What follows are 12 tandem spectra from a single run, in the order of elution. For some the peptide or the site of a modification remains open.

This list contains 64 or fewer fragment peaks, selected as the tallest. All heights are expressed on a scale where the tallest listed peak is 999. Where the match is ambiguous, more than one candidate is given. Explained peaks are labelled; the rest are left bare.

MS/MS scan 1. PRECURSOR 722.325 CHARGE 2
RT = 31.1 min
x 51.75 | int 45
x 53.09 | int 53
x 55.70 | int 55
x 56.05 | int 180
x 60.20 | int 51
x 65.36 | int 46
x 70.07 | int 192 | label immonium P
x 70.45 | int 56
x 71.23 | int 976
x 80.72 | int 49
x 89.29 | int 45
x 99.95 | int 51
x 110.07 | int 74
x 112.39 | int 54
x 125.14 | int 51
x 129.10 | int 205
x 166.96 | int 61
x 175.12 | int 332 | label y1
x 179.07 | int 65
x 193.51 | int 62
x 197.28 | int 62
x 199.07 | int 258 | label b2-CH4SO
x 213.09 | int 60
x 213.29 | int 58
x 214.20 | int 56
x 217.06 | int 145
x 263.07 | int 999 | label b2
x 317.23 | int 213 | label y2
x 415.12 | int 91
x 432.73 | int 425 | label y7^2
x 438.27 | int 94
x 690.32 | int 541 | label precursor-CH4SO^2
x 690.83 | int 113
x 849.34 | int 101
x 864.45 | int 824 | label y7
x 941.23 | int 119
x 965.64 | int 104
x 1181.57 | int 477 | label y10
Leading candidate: M[Oxidation]DSTEPAYSEK[Methyl]R
Confidence in the match: about even, 40%
Measured neutral mass: 1442.635 Da

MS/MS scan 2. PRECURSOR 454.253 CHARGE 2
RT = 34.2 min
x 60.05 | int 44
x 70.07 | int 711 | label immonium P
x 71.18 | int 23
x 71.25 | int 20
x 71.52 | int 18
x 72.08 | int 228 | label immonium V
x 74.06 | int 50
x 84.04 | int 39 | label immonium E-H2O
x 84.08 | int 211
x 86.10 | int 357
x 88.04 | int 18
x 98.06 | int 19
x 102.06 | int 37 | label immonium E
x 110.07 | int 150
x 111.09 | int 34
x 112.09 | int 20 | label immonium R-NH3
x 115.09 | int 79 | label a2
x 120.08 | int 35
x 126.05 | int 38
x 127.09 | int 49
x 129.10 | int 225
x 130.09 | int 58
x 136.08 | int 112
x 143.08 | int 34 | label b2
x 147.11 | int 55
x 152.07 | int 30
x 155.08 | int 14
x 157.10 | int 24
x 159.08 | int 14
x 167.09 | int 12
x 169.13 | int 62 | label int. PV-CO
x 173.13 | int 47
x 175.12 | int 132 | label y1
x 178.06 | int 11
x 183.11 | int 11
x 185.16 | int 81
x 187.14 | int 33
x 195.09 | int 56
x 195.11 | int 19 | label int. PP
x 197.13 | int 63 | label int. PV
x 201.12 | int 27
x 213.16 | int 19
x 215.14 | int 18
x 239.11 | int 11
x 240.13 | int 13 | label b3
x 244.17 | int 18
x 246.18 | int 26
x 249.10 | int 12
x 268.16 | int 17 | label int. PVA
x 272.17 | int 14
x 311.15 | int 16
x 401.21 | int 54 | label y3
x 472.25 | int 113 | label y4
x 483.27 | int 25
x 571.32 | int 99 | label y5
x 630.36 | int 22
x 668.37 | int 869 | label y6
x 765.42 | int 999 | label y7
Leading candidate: AAPPVAPER
Confidence in the match: almost certain, 99%
Modifications: none
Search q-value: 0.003
Protein's organism: Homo sapiens
Measured neutral mass: 906.491 Da
Residues the ladder does not order: P7-E8

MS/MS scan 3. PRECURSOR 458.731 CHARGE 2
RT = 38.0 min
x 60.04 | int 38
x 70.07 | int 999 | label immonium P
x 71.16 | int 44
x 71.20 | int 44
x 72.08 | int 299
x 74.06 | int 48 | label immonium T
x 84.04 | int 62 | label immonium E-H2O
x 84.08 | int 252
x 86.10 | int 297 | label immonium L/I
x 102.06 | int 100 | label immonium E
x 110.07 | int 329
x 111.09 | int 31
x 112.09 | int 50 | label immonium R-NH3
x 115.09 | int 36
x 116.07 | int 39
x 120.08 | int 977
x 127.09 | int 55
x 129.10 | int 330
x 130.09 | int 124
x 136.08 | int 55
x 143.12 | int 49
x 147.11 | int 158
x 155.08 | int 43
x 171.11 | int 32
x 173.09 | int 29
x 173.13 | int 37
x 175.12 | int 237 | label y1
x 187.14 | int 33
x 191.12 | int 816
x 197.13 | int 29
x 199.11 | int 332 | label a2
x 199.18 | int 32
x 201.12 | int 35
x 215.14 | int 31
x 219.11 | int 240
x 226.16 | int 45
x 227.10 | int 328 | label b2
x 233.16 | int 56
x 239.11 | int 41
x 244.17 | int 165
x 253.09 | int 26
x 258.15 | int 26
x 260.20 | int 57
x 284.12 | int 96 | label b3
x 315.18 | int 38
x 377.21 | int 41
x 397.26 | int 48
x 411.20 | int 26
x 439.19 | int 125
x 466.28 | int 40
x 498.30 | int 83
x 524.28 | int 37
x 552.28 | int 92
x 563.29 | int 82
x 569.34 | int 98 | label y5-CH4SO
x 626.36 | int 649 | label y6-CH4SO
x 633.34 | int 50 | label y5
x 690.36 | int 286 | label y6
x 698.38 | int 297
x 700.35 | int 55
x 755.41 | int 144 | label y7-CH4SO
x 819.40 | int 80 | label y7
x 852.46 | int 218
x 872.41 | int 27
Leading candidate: PEGPTLM[Oxidation]R
Confidence in the match: about even, 50%
Measured neutral mass: 915.447 Da

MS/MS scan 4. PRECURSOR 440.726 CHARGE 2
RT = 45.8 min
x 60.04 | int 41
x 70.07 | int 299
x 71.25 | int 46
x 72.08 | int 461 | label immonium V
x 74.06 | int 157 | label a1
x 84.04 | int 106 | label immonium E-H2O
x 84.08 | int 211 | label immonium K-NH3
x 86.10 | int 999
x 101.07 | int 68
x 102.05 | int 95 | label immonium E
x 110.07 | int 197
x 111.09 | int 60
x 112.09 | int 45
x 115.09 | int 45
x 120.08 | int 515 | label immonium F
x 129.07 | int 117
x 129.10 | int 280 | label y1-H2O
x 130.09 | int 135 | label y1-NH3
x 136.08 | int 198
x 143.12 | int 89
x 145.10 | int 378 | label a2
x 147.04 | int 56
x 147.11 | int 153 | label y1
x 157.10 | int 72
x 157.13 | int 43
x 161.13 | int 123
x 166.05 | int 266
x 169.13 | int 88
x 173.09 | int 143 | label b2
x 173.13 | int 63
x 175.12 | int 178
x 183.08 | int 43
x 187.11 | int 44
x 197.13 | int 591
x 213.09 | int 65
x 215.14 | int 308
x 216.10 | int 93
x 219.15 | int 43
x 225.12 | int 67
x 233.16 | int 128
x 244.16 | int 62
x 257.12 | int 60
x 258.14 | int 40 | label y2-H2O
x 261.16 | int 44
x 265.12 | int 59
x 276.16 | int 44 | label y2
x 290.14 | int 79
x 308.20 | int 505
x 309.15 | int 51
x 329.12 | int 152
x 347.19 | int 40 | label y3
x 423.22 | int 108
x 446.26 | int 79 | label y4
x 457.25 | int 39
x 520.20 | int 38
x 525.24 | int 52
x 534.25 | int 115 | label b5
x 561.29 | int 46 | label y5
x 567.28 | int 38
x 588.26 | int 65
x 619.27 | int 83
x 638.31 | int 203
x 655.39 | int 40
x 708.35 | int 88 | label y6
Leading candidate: TAFDVAEK
Confidence in the match: highly likely, 90%
Modifications: none
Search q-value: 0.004
Protein's organism: Homo sapiens
Measured neutral mass: 879.437 Da
Residues the ladder does not order: T1-A2

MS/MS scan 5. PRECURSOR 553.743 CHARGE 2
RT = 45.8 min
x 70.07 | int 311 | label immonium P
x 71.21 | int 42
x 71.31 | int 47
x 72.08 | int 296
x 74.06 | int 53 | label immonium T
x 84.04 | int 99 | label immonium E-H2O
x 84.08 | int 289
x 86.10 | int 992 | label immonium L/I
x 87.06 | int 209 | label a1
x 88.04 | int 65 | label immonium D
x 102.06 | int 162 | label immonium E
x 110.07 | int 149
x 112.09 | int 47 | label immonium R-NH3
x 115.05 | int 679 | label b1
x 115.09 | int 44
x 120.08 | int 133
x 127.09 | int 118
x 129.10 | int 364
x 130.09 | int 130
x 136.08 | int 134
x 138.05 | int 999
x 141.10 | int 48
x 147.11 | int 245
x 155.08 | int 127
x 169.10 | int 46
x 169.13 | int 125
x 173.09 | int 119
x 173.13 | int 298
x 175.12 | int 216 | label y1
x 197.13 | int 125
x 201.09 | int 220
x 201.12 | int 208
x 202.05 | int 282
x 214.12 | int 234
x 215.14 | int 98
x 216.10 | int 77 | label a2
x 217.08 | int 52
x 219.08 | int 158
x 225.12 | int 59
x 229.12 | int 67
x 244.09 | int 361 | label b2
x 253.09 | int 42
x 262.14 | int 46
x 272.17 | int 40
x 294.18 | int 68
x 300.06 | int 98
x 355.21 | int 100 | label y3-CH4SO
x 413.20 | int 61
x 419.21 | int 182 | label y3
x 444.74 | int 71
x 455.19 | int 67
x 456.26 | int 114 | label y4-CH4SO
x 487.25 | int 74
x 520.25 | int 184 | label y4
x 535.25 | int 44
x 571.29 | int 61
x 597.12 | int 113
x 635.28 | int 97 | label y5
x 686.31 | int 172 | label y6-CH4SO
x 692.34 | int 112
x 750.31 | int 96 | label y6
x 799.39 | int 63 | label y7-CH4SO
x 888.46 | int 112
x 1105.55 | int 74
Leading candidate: [Carbamyl]-AELDDTPM[Oxidation]R
Confidence in the match: highly likely, 85%
Modifications: carbamylation on the N-terminus and oxidation on M8
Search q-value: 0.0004
Protein's organism: Homo sapiens
Measured neutral mass: 1105.471 Da
Residues the ladder does not order: P7-M8

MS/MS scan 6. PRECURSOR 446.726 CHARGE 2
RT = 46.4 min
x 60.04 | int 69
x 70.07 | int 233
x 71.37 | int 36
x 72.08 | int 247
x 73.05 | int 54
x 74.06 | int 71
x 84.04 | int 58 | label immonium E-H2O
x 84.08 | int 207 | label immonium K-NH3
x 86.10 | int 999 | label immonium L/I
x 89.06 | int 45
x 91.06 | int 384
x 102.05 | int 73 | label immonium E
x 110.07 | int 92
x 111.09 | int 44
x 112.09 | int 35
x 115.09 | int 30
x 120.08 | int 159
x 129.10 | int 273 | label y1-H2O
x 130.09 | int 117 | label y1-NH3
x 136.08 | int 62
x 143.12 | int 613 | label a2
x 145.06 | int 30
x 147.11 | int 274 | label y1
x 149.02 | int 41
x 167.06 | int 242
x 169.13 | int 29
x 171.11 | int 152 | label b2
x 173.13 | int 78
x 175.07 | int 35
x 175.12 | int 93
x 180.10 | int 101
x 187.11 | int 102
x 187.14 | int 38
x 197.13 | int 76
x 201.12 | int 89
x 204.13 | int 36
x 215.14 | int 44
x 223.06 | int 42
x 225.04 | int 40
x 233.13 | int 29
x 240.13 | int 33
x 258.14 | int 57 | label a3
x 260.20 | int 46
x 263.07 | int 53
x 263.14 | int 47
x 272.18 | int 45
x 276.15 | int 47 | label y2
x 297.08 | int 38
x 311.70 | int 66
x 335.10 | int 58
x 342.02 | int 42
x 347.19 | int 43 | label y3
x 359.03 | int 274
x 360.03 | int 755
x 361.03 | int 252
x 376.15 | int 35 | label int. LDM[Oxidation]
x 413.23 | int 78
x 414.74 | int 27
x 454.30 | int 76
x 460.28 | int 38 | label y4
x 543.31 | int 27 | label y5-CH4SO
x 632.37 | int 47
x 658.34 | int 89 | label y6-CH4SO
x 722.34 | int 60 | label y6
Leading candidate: GLDM[Oxidation]LAEK
Confidence in the match: more likely than not, 80%
Measured neutral mass: 891.437 Da

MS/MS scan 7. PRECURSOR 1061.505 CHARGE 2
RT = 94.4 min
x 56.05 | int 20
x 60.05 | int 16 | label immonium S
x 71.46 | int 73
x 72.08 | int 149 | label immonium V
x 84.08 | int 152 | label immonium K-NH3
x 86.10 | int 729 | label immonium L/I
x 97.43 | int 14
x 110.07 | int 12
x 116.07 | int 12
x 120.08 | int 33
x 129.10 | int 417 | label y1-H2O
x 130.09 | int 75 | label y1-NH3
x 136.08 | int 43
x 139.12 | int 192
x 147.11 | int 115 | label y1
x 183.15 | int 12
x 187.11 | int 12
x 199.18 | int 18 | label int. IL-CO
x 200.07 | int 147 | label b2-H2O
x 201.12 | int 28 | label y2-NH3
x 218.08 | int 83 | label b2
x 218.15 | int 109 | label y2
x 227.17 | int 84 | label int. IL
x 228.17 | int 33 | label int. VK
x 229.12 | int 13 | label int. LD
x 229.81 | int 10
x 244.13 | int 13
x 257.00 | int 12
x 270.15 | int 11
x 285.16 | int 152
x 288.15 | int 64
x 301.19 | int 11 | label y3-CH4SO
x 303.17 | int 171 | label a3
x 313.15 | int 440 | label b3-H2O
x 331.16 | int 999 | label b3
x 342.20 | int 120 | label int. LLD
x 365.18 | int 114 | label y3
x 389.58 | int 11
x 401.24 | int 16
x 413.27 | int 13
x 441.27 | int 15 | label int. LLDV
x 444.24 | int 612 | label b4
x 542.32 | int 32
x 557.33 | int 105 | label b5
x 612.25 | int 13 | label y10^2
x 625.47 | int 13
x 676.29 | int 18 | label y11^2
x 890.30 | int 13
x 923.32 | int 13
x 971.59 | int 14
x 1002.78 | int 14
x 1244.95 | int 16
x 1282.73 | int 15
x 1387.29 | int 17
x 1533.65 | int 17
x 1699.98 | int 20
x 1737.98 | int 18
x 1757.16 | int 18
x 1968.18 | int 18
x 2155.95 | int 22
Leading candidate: [Carbamyl]-SSILLDVKPWDDETDM[Oxidation]AK
Confidence in the match: highly likely, 90%
Modifications: carbamylation on the N-terminus and oxidation on M16
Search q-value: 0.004
Protein's organism: Homo sapiens
Measured neutral mass: 2120.995 Da
Residues the ladder does not order: S1-S2, D6-V7, P9-D15

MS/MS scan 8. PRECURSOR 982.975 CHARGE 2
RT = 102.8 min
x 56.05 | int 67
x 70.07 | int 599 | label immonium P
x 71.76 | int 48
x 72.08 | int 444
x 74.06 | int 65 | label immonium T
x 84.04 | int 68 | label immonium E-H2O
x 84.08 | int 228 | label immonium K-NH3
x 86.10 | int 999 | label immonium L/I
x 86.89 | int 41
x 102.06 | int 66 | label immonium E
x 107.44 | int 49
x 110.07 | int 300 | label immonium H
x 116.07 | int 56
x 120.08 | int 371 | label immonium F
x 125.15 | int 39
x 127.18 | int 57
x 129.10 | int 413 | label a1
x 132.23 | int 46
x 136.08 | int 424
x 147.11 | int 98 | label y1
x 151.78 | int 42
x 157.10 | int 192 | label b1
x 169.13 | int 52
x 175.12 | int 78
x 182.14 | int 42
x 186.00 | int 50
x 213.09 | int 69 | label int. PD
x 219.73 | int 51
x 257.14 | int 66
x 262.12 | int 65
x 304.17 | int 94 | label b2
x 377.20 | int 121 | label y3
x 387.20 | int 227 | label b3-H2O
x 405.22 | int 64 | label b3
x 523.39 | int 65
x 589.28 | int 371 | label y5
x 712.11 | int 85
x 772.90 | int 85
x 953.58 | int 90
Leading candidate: [Carbamyl]-LFTFHADIC[Propionamide]TLPDTEK
Confidence in the match: about even, 40%
Measured neutral mass: 1963.935 Da

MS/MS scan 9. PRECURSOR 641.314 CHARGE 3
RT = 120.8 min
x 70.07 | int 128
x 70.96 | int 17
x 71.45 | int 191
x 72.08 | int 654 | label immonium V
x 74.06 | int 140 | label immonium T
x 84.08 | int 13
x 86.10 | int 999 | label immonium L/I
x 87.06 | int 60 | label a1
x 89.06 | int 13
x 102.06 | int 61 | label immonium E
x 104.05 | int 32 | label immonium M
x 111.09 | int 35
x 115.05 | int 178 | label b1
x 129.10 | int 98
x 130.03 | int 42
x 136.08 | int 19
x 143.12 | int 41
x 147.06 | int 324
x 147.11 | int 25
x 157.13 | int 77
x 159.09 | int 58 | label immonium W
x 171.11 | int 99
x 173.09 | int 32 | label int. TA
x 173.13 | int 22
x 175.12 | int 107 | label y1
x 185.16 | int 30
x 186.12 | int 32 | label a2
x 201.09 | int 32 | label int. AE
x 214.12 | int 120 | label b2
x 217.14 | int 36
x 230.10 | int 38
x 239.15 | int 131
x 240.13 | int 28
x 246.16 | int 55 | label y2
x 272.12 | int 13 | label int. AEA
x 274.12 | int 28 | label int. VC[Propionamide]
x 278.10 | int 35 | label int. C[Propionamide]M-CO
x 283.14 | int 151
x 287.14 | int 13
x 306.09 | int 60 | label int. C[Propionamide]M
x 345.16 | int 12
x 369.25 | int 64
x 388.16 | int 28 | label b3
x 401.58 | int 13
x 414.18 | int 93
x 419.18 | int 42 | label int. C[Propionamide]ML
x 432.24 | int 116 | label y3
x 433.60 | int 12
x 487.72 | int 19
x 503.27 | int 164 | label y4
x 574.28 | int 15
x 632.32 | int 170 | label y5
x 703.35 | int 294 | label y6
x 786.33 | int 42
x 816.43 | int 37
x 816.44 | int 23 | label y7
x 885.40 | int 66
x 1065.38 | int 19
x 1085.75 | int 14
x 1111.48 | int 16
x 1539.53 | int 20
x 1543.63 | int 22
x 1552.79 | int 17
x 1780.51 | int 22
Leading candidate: [Carbamyl]-AVC[Propionamide]MLSNTTAIAEAWAR
Confidence in the match: highly likely, 85%
Modifications: carbamylation on the N-terminus and propionamide on C3
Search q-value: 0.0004
Measured neutral mass: 1920.920 Da
Residues the ladder does not order: M4-A10

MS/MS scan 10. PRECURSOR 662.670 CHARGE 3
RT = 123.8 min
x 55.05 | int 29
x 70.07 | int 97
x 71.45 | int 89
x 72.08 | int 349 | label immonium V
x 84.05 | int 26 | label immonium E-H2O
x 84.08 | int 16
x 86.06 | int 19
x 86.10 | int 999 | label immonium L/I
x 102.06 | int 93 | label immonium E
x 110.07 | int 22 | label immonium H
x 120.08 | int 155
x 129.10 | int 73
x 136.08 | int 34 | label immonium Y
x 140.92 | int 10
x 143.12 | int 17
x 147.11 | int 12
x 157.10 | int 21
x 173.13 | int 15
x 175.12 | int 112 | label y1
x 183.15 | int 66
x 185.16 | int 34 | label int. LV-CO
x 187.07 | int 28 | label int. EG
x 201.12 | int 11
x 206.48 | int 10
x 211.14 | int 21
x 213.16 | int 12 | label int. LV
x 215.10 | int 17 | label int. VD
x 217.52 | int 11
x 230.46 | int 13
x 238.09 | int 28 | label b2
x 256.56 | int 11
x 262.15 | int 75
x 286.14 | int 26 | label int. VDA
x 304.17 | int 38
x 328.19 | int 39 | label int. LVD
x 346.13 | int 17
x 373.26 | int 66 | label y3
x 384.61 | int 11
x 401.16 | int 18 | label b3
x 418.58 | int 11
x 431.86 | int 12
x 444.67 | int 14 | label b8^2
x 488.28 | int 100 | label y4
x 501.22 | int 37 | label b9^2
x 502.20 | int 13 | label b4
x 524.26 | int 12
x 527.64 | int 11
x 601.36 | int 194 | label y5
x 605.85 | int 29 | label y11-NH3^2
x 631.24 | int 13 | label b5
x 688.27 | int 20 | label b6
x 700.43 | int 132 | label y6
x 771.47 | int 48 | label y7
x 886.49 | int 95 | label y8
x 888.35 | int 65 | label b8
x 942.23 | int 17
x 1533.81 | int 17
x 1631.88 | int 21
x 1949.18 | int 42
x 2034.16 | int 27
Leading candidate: [Carbamyl]-GHYTEGAELVDAVLDVVR
Confidence in the match: highly likely, 85%
Modifications: carbamylation on the N-terminus
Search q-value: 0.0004
Measured neutral mass: 1984.988 Da
Residues the ladder does not order: G1-H2, A7-E8

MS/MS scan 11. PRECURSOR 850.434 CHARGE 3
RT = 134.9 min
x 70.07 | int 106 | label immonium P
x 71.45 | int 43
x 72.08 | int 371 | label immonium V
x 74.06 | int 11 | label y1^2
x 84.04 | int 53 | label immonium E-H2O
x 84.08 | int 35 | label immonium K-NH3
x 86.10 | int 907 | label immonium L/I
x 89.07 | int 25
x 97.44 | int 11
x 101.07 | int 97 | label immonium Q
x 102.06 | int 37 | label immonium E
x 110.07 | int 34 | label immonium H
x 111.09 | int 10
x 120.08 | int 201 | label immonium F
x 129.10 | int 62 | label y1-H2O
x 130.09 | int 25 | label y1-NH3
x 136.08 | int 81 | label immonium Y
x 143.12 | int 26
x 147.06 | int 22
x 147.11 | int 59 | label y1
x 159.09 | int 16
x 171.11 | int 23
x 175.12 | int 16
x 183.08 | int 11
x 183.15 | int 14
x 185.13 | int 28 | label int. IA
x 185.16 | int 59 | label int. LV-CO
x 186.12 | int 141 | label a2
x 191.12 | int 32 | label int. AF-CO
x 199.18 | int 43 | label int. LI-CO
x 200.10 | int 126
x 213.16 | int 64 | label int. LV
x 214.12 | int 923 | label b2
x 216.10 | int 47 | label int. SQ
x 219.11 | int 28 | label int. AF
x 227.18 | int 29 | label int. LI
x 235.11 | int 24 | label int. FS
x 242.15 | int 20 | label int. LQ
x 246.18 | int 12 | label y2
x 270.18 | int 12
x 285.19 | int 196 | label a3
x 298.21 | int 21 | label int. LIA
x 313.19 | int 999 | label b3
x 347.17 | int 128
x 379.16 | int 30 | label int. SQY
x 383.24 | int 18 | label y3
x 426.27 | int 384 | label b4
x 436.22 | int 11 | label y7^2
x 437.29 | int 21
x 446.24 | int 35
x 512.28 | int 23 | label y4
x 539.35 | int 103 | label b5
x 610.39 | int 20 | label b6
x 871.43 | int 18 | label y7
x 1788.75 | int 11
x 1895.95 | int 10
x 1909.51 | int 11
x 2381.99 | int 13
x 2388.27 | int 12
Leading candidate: [Carbamyl]-GLVLIAFSQYLQQC[Propionamide]PFDEHVK
Confidence in the match: highly likely, 90%
Modifications: carbamylation on the N-terminus and propionamide on C14
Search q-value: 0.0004
Protein's organism: Bos taurus
Measured neutral mass: 2548.280 Da
Residues the ladder does not order: G1-L2, F7-C14, P15-D17

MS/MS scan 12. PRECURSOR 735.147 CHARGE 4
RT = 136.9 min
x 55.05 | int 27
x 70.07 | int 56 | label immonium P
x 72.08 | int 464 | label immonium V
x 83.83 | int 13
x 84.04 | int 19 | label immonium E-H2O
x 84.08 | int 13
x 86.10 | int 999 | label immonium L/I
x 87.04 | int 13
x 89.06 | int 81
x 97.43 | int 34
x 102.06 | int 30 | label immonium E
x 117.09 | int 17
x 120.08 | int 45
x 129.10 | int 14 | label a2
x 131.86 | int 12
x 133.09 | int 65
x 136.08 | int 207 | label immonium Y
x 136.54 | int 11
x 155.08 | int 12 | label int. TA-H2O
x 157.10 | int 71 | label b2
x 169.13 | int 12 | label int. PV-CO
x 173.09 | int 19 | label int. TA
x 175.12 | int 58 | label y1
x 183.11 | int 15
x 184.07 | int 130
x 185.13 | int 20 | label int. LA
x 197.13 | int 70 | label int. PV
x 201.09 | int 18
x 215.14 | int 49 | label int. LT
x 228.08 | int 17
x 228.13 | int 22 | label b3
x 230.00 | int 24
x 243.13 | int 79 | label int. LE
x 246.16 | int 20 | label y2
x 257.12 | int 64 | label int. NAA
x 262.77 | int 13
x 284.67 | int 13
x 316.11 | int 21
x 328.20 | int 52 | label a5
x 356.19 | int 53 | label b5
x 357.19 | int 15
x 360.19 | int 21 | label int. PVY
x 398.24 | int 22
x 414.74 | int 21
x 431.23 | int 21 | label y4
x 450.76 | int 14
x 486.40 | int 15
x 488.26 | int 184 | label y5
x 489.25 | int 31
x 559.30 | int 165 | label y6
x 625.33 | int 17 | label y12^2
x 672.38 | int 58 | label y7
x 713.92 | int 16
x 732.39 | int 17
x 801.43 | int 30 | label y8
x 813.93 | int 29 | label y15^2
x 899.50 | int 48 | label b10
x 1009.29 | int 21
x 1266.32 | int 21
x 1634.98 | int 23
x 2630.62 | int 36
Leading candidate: VGAGAPVYLAAVLEYLTAEILELAGNAAR + a sodium ion in place of a proton (+21.982 Da) (site open)
Confidence in the match: highly likely, 90%
Measured neutral mass: 2936.559 Da

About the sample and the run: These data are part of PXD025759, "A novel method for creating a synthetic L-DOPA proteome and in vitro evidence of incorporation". Biological source: Homo sapiens. Sample conditions: strain: SH-SY5Y; material: cell lysate tryptic digest (pooled, untreated cells); treatment: tyrosinase conversion; dose: tyrosinase:peptide 1:1. Proteins were proteolysed with trypsin. The experiment used Q Exactive as its mass spectrometer.